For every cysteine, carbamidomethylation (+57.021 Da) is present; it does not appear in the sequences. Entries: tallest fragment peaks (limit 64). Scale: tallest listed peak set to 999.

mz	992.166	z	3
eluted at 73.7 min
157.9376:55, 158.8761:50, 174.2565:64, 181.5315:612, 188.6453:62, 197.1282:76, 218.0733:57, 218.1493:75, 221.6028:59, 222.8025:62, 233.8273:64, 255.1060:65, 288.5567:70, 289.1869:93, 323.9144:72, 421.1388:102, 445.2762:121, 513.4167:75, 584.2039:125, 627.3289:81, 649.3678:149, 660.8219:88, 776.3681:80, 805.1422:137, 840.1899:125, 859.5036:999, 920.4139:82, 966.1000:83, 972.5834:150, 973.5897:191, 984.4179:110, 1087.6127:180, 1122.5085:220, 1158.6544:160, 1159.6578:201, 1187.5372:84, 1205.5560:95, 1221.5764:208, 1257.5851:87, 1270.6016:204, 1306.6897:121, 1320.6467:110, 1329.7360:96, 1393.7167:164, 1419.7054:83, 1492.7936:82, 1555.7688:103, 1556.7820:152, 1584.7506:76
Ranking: {"ITENTSQYQGVVVYSM[+15.9949]ADIPLGFGVAAK": 0.90}
PTMs: oxidation on M16
Chemical formula: C133H208N32O43S
Theoretical neutral mass: 2973.4794 Da
Matched intensity: 48%
Bond coverage: 12 of 27
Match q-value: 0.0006
Species: Homo sapiens
Precursor neutral mass: 2973.476 Da
Residues the ladder does not order: I1-G10, Y14-M16, P20-L21, G22-F23, G24-V25, A27-K28
Assignments:
157.9376:55 = none, 158.8761:50 = none, 174.2565:64 = none, 181.5315:612 = none, 188.6453:62 = none, 197.1282:76 = b2-H2O, 218.0733:57 = none, 218.1493:75 = y2, 221.6028:59 = none, 222.8025:62 = none, 233.8273:64 = none, 255.1060:65 = none, 288.5567:70 = none, 289.1869:93 = y3, 323.9144:72 = none, 421.1388:102 = internal SM[+15.9949]AD, 445.2762:121 = y5, 513.4167:75 = none, 584.2039:125 = none, 627.3289:81 = none, 649.3678:149 = y7, 660.8219:88 = none, 776.3681:80 = none, 805.1422:137 = none, 840.1899:125 = none, 859.5036:999 = y9, 920.4139:82 = none, 966.1000:83 = none, 972.5834:150 = y10, 973.5897:191 = none, 984.4179:110 = none, 1087.6127:180 = y11, 1122.5085:220 = b10, 1158.6544:160 = y12, 1159.6578:201 = y12 isotope, 1187.5372:84 = none, 1205.5560:95 = none, 1221.5764:208 = b11, 1257.5851:87 = none, 1270.6016:204 = none, 1306.6897:121 = none, 1320.6467:110 = b12, 1329.7360:96 = none, 1393.7167:164 = none, 1419.7054:83 = b13, 1492.7936:82 = none, 1555.7688:103 = y15, 1556.7820:152 = y15 isotope, 1584.7506:76 = none

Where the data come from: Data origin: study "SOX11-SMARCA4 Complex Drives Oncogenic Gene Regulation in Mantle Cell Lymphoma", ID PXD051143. The sample under study is from Homo sapiens. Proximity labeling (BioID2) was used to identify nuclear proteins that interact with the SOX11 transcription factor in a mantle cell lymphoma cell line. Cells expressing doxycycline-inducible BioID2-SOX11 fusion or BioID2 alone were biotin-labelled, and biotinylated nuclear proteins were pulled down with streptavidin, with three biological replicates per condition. Experimental condition: strain: JVM2; material: nuclear protein extract; genotype: BioID2 only (control); treatment: doxycycline 0.1 ug/mL and biotin 50 uM; time: 24 h; extract: streptavidin pull-down of biotinylated proteins. Digestion of the proteins employed trypsin. Which instrument and fragmentation? Orbitrap Fusion Lumos and HCD.